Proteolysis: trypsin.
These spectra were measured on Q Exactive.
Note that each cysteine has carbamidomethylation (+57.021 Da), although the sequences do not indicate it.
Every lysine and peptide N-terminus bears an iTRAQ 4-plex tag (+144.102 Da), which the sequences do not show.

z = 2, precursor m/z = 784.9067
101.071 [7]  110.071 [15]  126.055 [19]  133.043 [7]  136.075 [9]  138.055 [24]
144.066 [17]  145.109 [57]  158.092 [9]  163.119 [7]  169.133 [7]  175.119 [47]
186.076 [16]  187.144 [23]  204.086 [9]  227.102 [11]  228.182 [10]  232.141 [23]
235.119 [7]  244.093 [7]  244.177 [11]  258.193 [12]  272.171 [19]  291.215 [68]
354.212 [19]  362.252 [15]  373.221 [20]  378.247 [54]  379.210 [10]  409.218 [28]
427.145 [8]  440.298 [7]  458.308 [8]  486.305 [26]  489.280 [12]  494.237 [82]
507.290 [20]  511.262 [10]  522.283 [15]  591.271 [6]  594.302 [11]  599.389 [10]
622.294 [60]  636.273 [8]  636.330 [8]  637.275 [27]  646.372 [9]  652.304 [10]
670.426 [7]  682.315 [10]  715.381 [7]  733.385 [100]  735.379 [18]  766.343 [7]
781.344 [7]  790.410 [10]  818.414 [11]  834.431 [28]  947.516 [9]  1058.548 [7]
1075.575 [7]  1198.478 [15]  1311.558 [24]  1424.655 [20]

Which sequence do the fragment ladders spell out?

In neutral form, the 2+ precursor at m/z 784.9067 has a mass of 1567.799 Da.

y ladder, read from the C-terminal end, beginning with water plus a proton (19.018):
y1 291.215: +272.197 = K(+144.10)
y2 378.247: +87.032 = S
y3 507.290: +129.043 = E
y4 636.330: +129.040 = E
y5 733.385: +97.055 = P
y6 834.431: +101.046 = T
y7 947.516: +113.085 = L/I
y8 1075.575: +128.059 = Q
Delta mass, final y ion to intact peptide (MH+): 493.23 = a gap consistent with W + Y, after taking off the terminal +144.10

Here is the b series, read from the N-terminus and starting from a proton (1.007):
b1 232.141: +231.134 = S with the terminal +144.10
b2 379.210: +147.069 = F
b3 494.237: +115.027 = D
b4 622.294: +128.057 = Q
b5 735.379: +113.085 = L/I

It matches SFDQLTPEESK, which is 1567.797 Da by calculation. The steps do not tell L from I, so the letters chosen there are not shown by the ladders.

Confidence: 99%
Peak identities: [(101.071, "Imm-Q"), (145.109, "intact tag"), (227.102, "internal-PE"), (232.141, "b1"), (244.093, "internal-DQ"), (291.215, "y1"), (378.247, "y2"), (379.210, "b2"), (489.280, "y3-H2O"), (494.237, "b3"), (507.290, "y3"), (594.302, "a4"), (622.294, "b4"), (636.330, "y4"), (715.381, "y5-H2O"), (733.385, "y5"), (735.379, "b5"), (818.414, "b6-H2O"), (834.431, "y6"), (947.516, "y7"), (1058.548, "y8-NH3"), (1075.575, "y8")]